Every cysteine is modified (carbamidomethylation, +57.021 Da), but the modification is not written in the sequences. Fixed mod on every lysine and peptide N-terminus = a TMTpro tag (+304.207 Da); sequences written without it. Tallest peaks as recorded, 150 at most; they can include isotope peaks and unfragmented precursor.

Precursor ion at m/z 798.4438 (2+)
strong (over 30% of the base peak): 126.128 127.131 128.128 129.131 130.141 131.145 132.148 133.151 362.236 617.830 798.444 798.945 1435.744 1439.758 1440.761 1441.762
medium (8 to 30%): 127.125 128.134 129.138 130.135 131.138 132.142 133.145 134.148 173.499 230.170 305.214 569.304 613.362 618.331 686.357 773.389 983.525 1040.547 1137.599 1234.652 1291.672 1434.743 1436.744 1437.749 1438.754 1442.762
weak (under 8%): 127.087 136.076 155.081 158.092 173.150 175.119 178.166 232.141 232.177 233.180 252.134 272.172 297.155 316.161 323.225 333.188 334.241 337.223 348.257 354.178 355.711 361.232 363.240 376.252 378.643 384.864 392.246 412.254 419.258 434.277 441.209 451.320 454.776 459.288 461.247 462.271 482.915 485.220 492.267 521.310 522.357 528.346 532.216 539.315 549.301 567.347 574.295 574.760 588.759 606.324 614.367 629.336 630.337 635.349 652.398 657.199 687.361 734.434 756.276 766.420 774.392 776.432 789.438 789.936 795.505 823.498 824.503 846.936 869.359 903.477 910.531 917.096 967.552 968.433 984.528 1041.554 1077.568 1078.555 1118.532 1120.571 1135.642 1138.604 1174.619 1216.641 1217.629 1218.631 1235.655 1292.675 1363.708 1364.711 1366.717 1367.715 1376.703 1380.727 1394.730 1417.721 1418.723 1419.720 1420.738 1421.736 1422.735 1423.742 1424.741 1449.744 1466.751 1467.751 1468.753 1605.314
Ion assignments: 175.119: y1, 232.141: y2, 333.188: y3, 461.247: y4, 629.336: y6, 686.357: y7, 773.389: y8, 983.525: y10, 492.267: y10 2+, 1040.547: y11, 1137.599: y12, 569.304: y12 2+, 1234.652: y13, 617.830: y13 2+, 362.236: b1, 459.288: b2, 613.362: b4, 823.498: b6, 910.531: b7, 967.552: b8, 1135.642: b10, 158.092: y1-NH3, 316.161: y3-NH3, 1120.571: y12-NH3, 1216.641: y13-H2O, 1217.629: y13-NH3, 334.241: a1, 528.346: a3, 795.505: a6, 789.438: p-H2O 2+, 789.936: p-NH3 2+, 798.444: p 2+, 127.087: internal PG-CO, 155.081: internal PG, 252.134: internal PPG, 297.155: internal PAQ, 354.178: internal GPAQ, 462.271: internal PPGPL, 549.301: internal PPGPLS, 305.214: cleaved tag, 126.128: reporter, 127.125: reporter, 127.131: reporter, 128.128: reporter, 128.134: reporter, 129.131: reporter, 129.138: reporter, 130.135: reporter, 130.141: reporter, 131.138: reporter, 131.145: reporter, 132.142: reporter, 132.148: reporter, 133.145: reporter, 133.151: reporter, 134.148: reporter, 363.240: b1 iso1, 614.367: b4 iso1, 618.331: y13 2+ iso1, 630.337: y6 iso1, 687.361: y7 iso1, 774.392: y8 iso1, 798.945: p 2+ iso1, 824.503: b6 iso1, 984.528: y10 iso1, 1041.554: y11 iso1, 1138.604: y12 iso1, 1218.631: y13-NH3 iso1, 1235.655: y13 iso1
Rank 1: GPPGPLSGPAQTGR
Chance of being right: 99%
Molecular formula: C63[13C]7H115N19[15N]2O21 | Intensity explained: 70% | Cleavages seen: 11 of 13 | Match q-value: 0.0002 | Protein match: Apoptosis-associated tyrosine kinase (Aatk, A0ABK0M0C0) | Organism: Rattus norvegicus | Neutral mass: 1594.873 Da

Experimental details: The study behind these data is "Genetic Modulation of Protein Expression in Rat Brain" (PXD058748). The sample material stems from Rattus norvegicus. Experimental condition: material: whole brain. Peptides were produced with trypsin as the protease. Mass spectrometer Orbitrap Fusion, fragmentation HCD.